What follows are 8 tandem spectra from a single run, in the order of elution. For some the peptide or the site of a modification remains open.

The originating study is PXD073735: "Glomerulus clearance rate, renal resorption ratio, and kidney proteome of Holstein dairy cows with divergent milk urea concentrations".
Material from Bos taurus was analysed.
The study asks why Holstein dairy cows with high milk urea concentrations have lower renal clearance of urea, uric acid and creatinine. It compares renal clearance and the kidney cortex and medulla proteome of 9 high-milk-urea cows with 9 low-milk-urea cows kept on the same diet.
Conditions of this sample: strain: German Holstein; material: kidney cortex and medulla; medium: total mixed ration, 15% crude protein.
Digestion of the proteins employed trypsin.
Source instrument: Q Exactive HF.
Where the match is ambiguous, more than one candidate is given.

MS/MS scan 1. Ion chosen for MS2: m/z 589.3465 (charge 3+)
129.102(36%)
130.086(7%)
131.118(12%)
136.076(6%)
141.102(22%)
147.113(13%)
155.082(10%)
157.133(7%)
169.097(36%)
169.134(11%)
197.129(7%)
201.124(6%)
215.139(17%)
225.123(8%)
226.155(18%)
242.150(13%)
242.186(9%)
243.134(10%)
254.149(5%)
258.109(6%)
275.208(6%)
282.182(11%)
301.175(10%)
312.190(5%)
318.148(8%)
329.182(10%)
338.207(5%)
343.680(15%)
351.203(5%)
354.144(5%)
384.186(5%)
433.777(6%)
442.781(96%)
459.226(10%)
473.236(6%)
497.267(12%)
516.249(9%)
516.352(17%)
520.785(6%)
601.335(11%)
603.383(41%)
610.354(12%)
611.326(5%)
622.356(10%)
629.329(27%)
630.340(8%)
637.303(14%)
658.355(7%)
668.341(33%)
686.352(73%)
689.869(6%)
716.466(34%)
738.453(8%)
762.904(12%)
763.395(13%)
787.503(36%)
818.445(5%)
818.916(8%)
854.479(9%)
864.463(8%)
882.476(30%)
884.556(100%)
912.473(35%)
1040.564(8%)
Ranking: {"PTIM(+15.99)GIGPVPAISGALKK": "99%"}
PTMs: oxidation on M4 | Precursor mass error: +0.3 ppm | Measured neutral mass: 1765.018 Da
Ions assigned:
129.102(36%) = y1-H2O
130.086(7%) = y1-NH3
131.118(12%) = none
136.076(6%) = none
141.102(22%) = PA-CO internal
147.113(13%) = y1
155.082(10%) = GP internal
157.133(7%) = none
169.097(36%) = PA internal
169.134(11%) = PV-CO internal
197.129(7%) = PV internal
201.124(6%) = IS internal
215.139(17%) = TI internal
225.123(8%) = none
226.155(18%) = none
242.150(13%) = GAL internal
242.186(9%) = LK internal
243.134(10%) = none
254.149(5%) = GPV internal
258.109(6%) = none
275.208(6%) = y2
282.182(11%) = PAI internal
301.175(10%) = none
312.190(5%) = b3
318.148(8%) = IM(+15.99)G internal
329.182(10%) = AISG internal
338.207(5%) = none
343.680(15%) = none
351.203(5%) = GPVP internal
354.144(5%) = none
384.186(5%) = none
433.777(6%) = y9-H2O²⁺
442.781(96%) = y9²⁺
459.226(10%) = b4
473.236(6%) = none
497.267(12%) = none
516.249(9%) = b5
516.352(17%) = y5
520.785(6%) = none
601.335(11%) = a6
603.383(41%) = y6
610.354(12%) = none
611.326(5%) = b6-H2O
622.356(10%) = b7-CH4SO
629.329(27%) = b6
630.340(8%) = none
637.303(14%) = none
658.355(7%) = a7
668.341(33%) = b7-H2O
686.352(73%) = b7
689.869(6%) = none
716.466(34%) = y7
738.453(8%) = none
762.904(12%) = none
763.395(13%) = none
787.503(36%) = y8
818.445(5%) = none
818.916(8%) = none
854.479(9%) = a9
864.463(8%) = b9-H2O
882.476(30%) = b9
884.556(100%) = y9
912.473(35%) = none
1040.564(8%) = none

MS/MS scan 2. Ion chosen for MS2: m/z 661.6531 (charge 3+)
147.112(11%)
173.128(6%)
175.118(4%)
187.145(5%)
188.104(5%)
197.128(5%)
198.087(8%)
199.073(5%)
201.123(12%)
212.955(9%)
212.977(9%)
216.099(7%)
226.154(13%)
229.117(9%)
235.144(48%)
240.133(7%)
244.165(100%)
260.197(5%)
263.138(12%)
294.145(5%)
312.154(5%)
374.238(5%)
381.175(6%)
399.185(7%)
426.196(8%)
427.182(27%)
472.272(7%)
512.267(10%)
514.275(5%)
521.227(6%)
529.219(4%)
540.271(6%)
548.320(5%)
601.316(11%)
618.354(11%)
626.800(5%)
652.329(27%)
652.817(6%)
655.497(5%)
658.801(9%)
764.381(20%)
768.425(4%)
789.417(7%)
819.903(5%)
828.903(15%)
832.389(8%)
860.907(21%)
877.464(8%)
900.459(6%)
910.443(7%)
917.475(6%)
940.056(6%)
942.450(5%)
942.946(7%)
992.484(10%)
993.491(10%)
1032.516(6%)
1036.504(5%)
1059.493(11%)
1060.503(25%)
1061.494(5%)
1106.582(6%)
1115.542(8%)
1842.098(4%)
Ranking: {"VYGTVFHM(+15.99)N(+0.98)QGNPFNLK": "90%"}
PTMs: oxidation on M8 and deamidation on N9 | Precursor mass error: +0.9 ppm | Measured neutral mass: 1981.937 Da
Ions assigned:
147.112(11%) = y1
173.128(6%) = none
175.118(4%) = none
187.145(5%) = none
188.104(5%) = none
197.128(5%) = none
198.087(8%) = none
199.073(5%) = none
201.123(12%) = none
212.955(9%) = none
212.977(9%) = none
216.099(7%) = none
226.154(13%) = none
229.117(9%) = none
235.144(48%) = a2
240.133(7%) = none
244.165(100%) = none
260.197(5%) = y2
263.138(12%) = b2
294.145(5%) = none
312.154(5%) = none
374.238(5%) = y3
381.175(6%) = none
399.185(7%) = none
426.196(8%) = none
427.182(27%) = none
472.272(7%) = none
512.267(10%) = none
514.275(5%) = none
521.227(6%) = none
529.219(4%) = none
540.271(6%) = none
548.320(5%) = none
601.316(11%) = none
618.354(11%) = y5
626.800(5%) = y11-CH4SO²⁺
652.329(27%) = none
652.817(6%) = none
655.497(5%) = none
658.801(9%) = y11²⁺
764.381(20%) = none
768.425(4%) = none
789.417(7%) = y7
819.903(5%) = none
828.903(15%) = y15-CH4SO²⁺
832.389(8%) = y14²⁺
860.907(21%) = y15²⁺
877.464(8%) = none
900.459(6%) = y8-NH3
910.443(7%) = none
917.475(6%) = y8
940.056(6%) = none
942.450(5%) = y16²⁺
942.946(7%) = y16²⁺ isotope
992.484(10%) = none
993.491(10%) = none
1032.516(6%) = y9
1036.504(5%) = none
1059.493(11%) = none
1060.503(25%) = none
1061.494(5%) = none
1106.582(6%) = none
1115.542(8%) = y10-CH4SO
1842.098(4%) = none

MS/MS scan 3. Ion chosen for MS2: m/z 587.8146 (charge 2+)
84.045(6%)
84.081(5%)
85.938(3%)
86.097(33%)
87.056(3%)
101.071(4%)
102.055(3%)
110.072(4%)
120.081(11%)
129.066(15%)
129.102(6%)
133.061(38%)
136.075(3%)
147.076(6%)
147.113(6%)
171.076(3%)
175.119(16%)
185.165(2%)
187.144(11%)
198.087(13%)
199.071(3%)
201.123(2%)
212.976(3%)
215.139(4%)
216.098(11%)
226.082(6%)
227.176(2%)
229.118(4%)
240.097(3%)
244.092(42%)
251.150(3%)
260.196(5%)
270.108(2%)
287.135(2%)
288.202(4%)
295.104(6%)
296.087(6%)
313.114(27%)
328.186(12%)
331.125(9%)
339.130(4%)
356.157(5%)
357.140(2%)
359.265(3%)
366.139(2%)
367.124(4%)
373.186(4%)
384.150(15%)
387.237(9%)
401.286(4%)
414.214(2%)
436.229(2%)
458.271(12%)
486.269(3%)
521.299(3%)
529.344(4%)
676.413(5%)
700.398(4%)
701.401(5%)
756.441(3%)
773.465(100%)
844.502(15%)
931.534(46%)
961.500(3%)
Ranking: {"N(+0.98)QSAPFQIIR": "80%", "NQ(+0.98)SAPFQIIR": "15%"}
Measured neutral mass: 1173.615 Da
Ions assigned (first sequence):
84.045(6%) = imm Q-NH3
84.081(5%) = none
85.938(3%) = none
86.097(33%) = imm L/I
87.056(3%) = none
101.071(4%) = imm Q
102.055(3%) = none
110.072(4%) = none
120.081(11%) = imm F
129.066(15%) = none
129.102(6%) = none
133.061(38%) = none
136.075(3%) = none
147.076(6%) = none
147.113(6%) = none
171.076(3%) = none
175.119(16%) = y1
185.165(2%) = none
187.144(11%) = none
198.087(13%) = none
199.071(3%) = none
201.123(2%) = none
212.976(3%) = none
215.139(4%) = none
216.098(11%) = a2
226.082(6%) = b2-H2O
227.176(2%) = II internal
229.118(4%) = none
240.097(3%) = none
244.092(42%) = b2
251.150(3%) = none
260.196(5%) = none
270.108(2%) = none
287.135(2%) = QSA internal
288.202(4%) = y2
295.104(6%) = none
296.087(6%) = none
313.114(27%) = b3-H2O
328.186(12%) = none
331.125(9%) = b3
339.130(4%) = none
356.157(5%) = none
357.140(2%) = none
359.265(3%) = none
366.139(2%) = none
367.124(4%) = none
373.186(4%) = PFQ internal
384.150(15%) = b4-H2O
387.237(9%) = y6²⁺
401.286(4%) = y3
414.214(2%) = none
436.229(2%) = none
458.271(12%) = none
486.269(3%) = PFQI internal
521.299(3%) = y9-H2O²⁺
529.344(4%) = y4
676.413(5%) = y5
700.398(4%) = none
701.401(5%) = none
756.441(3%) = y6-NH3
773.465(100%) = y6
844.502(15%) = y7
931.534(46%) = y8
961.500(3%) = none

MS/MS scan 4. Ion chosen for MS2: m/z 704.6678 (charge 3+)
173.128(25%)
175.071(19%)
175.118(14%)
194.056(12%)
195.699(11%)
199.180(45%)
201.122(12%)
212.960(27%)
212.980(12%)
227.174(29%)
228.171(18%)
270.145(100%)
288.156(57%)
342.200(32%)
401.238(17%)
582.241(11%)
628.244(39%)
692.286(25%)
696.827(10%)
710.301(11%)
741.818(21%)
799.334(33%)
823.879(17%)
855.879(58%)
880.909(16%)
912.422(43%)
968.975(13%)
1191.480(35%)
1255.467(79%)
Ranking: {"SSISSISGRDDLM(+15.99)DYHRR selected as M+1": "60%"}
Measured neutral mass: 2110.982 Da (M+1 peak)
Ions assigned:
173.128(25%) = none
175.071(19%) = b2
175.118(14%) = y1
194.056(12%) = none
195.699(11%) = none
199.180(45%) = none
201.122(12%) = none
212.960(27%) = none
212.980(12%) = none
227.174(29%) = none
228.171(18%) = none
270.145(100%) = b3-H2O
288.156(57%) = b3
342.200(32%) = none
401.238(17%) = ISSI internal
582.241(11%) = none
628.244(39%) = none
692.286(25%) = none
696.827(10%) = y10²⁺
710.301(11%) = none
741.818(21%) = none
799.334(33%) = none
823.879(17%) = none
855.879(58%) = none
880.909(16%) = none
912.422(43%) = y15²⁺
968.975(13%) = y16²⁺
1191.480(35%) = none
1255.467(79%) = none

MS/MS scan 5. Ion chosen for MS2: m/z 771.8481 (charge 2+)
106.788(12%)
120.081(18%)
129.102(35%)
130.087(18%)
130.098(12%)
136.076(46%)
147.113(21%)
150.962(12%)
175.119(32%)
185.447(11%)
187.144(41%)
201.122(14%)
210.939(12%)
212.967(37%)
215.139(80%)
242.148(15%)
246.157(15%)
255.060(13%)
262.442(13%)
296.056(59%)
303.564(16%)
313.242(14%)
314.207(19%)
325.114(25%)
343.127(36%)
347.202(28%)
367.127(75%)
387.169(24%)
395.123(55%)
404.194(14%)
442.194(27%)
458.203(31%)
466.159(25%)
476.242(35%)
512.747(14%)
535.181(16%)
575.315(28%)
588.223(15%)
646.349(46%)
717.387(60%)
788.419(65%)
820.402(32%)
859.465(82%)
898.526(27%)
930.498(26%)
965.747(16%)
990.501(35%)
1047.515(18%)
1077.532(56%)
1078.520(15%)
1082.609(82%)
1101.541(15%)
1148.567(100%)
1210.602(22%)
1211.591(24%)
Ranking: {"C(+47.98)SGVASMAAAAVETAR": "85%"}
PTMs: trioxidation on C1 | Precursor mass error: +0.2 ppm | Measured neutral mass: 1541.682 Da
Ions assigned:
106.788(12%) = none
120.081(18%) = none
129.102(35%) = none
130.087(18%) = none
130.098(12%) = none
136.076(46%) = none
147.113(21%) = none
150.962(12%) = none
175.119(32%) = y1
185.447(11%) = none
187.144(41%) = none
201.122(14%) = none
210.939(12%) = none
212.967(37%) = none
215.139(80%) = none
242.148(15%) = AAV internal
246.157(15%) = y2
255.060(13%) = none
262.442(13%) = none
296.056(59%) = b3
303.564(16%) = none
313.242(14%) = none
314.207(19%) = none
325.114(25%) = none
343.127(36%) = none
347.202(28%) = y3
367.127(75%) = a4
387.169(24%) = none
395.123(55%) = b4
404.194(14%) = none
442.194(27%) = none
458.203(31%) = none
466.159(25%) = b5
476.242(35%) = y4
512.747(14%) = none
535.181(16%) = b6-H2O
575.315(28%) = y5
588.223(15%) = none
646.349(46%) = y6
717.387(60%) = y7
788.419(65%) = y8
820.402(32%) = none
859.465(82%) = y9
898.526(27%) = none
930.498(26%) = none
965.747(16%) = none
990.501(35%) = y10
1047.515(18%) = none
1077.532(56%) = y11
1078.520(15%) = none
1082.609(82%) = none
1101.541(15%) = none
1148.567(100%) = y12
1210.602(22%) = none
1211.591(24%) = none

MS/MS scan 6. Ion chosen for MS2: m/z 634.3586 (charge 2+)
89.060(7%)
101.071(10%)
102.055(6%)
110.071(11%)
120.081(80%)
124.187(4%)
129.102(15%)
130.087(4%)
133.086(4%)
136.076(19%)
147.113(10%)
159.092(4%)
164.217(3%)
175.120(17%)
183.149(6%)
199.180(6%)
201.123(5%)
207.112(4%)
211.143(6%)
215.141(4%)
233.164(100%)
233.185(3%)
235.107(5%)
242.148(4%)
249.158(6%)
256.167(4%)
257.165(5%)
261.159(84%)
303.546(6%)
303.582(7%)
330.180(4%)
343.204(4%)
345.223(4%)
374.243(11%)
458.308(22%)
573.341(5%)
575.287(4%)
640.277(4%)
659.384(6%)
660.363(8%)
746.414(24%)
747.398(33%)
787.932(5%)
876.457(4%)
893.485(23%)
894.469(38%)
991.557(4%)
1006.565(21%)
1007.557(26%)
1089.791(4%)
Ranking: {"FLLFSSN(+0.98)LAVR": "98%"}
PTMs: deamidation on N7 | Precursor mass error: +4.3 ppm | Measured neutral mass: 1266.703 Da
Ions assigned:
89.060(7%) = none
101.071(10%) = none
102.055(6%) = none
110.071(11%) = none
120.081(80%) = imm F
124.187(4%) = none
129.102(15%) = none
130.087(4%) = none
133.086(4%) = none
136.076(19%) = none
147.113(10%) = none
159.092(4%) = none
164.217(3%) = none
175.120(17%) = y1
183.149(6%) = none
199.180(6%) = none
201.123(5%) = none
207.112(4%) = FS-CO internal
211.143(6%) = none
215.141(4%) = none
233.164(100%) = a2
233.185(3%) = none
235.107(5%) = FS internal
242.148(4%) = none
249.158(6%) = none
256.167(4%) = none
257.165(5%) = y2-NH3
261.159(84%) = b2
303.546(6%) = none
303.582(7%) = none
330.180(4%) = none
343.204(4%) = none
345.223(4%) = y3
374.243(11%) = b3
458.308(22%) = y4
573.341(5%) = y5
575.287(4%) = none
640.277(4%) = none
659.384(6%) = none
660.363(8%) = y6
746.414(24%) = none
747.398(33%) = y7
787.932(5%) = none
876.457(4%) = y8-H2O
893.485(23%) = none
894.469(38%) = y8
991.557(4%) = none
1006.565(21%) = none
1007.557(26%) = y9
1089.791(4%) = none

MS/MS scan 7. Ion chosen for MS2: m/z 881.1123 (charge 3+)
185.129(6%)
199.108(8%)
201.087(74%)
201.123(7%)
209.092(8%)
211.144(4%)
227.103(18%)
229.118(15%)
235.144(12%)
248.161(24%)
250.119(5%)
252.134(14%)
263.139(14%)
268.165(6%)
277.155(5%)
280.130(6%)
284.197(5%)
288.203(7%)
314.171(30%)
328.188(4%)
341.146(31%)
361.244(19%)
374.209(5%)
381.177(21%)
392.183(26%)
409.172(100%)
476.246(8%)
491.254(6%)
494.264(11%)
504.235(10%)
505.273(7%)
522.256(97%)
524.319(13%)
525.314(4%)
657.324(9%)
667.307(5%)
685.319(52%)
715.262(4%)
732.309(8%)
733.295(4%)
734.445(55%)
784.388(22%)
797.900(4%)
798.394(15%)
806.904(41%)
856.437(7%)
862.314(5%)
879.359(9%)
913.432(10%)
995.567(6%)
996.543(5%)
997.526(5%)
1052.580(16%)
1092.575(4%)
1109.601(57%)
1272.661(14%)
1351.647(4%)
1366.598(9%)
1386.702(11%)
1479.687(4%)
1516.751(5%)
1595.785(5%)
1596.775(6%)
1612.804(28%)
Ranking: {"QPAELYVEVPENYGGNFPLYLTK": "90%"}
PTMs: none | Precursor mass error: +1.5 ppm | Measured neutral mass: 2640.315 Da
Ions assigned:
185.129(6%) = none
199.108(8%) = PE-CO internal
201.087(74%) = AE internal
201.123(7%) = VE-CO internal
209.092(8%) = b2-NH3
211.144(4%) = PL internal
227.103(18%) = PE internal
229.118(15%) = VE internal
235.144(12%) = YV-CO internal
248.161(24%) = y2
250.119(5%) = none
252.134(14%) = none
263.139(14%) = YV internal
268.165(6%) = none
277.155(5%) = LY internal
280.130(6%) = b3-NH3
284.197(5%) = none
288.203(7%) = none
314.171(30%) = AEL internal
328.188(4%) = VEV internal
341.146(31%) = PEN internal
361.244(19%) = y3
374.209(5%) = PLY internal
381.177(21%) = none
392.183(26%) = YVE internal
409.172(100%) = b4-NH3
476.246(8%) = none
491.254(6%) = YVEV internal
494.264(11%) = none
504.235(10%) = none
505.273(7%) = none
522.256(97%) = b5-NH3
524.319(13%) = none
525.314(4%) = none
657.324(9%) = none
667.307(5%) = none
685.319(52%) = b6-NH3
715.262(4%) = none
732.309(8%) = none
733.295(4%) = none
734.445(55%) = y6
784.388(22%) = b7-NH3
797.900(4%) = y14-H2O²⁺
798.394(15%) = y14-NH3²⁺
806.904(41%) = y14²⁺
856.437(7%) = y15²⁺
862.314(5%) = none
879.359(9%) = none
913.432(10%) = b8-NH3
995.567(6%) = y8
996.543(5%) = none
997.526(5%) = none
1052.580(16%) = y9
1092.575(4%) = y10-NH3
1109.601(57%) = y10
1272.661(14%) = y11
1351.647(4%) = b12-H2O
1366.598(9%) = none
1386.702(11%) = y12
1479.687(4%) = none
1516.751(5%) = none
1595.785(5%) = y14-NH3
1596.775(6%) = y14-NH3 isotope
1612.804(28%) = y14

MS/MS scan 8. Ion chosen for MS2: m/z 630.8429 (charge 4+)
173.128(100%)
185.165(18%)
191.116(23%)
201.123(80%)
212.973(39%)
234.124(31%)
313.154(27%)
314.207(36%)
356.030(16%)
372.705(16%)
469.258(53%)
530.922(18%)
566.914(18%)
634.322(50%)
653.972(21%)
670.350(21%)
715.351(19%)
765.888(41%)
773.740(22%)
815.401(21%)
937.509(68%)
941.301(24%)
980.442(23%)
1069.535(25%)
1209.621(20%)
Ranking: no peptide assigned
Measured neutral mass: 2519.342 Da